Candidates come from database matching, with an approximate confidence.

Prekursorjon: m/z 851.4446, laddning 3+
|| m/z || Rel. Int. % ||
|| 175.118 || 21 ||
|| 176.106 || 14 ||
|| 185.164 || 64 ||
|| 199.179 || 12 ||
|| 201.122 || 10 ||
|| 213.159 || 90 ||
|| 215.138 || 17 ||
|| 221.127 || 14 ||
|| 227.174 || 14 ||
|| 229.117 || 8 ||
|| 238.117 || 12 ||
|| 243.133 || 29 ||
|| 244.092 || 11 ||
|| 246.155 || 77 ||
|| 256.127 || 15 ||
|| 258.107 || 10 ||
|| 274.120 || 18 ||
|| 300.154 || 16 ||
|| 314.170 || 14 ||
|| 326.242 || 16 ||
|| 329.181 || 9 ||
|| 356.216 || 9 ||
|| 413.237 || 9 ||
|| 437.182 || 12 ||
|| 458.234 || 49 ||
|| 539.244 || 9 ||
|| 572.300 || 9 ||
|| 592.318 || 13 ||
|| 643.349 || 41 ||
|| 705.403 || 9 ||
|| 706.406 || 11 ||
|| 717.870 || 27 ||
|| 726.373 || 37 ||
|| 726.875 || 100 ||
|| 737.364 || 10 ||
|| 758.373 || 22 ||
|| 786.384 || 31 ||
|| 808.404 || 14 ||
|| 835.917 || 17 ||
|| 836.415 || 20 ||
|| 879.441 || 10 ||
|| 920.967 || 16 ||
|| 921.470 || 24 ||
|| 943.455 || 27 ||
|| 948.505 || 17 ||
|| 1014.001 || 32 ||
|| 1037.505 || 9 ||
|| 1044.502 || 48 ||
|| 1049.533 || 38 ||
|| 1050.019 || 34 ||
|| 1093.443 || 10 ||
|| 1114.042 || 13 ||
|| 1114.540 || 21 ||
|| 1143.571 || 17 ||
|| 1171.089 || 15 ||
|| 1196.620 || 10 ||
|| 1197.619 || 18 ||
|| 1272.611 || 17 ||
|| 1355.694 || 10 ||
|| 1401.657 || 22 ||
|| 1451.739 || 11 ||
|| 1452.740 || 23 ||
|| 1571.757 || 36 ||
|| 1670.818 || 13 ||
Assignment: VLLEAGEGLVGLEEVTGQDGKPDAR [confident]
Elemental formula: C109H182N30O40 | Monoisotopic mass: 2551.3130 Da | Bonds covered: 16 of 24 | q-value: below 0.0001 | Taxon: Sparus aurata | Order not shown by the fragments: V1-L2, E4-A5, G6-E7, G8-L9, G11-L12, G17-Q18, G20-K21, P22-D23
Peak identities:
175.118	y1
246.155	y2
458.234	y4
643.349	y6
758.373	y7
943.455	y9
1044.502	y10
1143.571	y11
1272.611	y12
1401.657	y13
1571.757	y15
786.384	y15(2+)
1670.818	y16
835.917	y16(2+)
920.967	y18(2+)
1014.001	y20(2+)
1114.042	y22(2+)
213.159	b2
326.242	b3
185.164	a2
199.179	LL-CO internal
201.122	VT internal
215.138	LE-CO internal
227.174	LL internal
229.117	EV internal
243.133	LE internal
244.092	QD internal
258.107	EAG internal
300.154	EGL internal
314.170	LEA internal
356.216	LLE internal
836.415	y16(2+) iso1
921.470	y18(2+) iso1
1114.540	y22(2+) iso1

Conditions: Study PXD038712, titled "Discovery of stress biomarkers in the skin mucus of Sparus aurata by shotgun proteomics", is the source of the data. Organism of origin: Sparus aurata. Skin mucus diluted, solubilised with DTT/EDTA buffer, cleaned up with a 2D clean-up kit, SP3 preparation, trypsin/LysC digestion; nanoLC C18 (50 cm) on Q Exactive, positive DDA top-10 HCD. Conditions of this sample: material: skin mucus; treatment: hypoxia. The peptides come from proteins digested with trypsin. For these measurements the instrument was Q Exactive.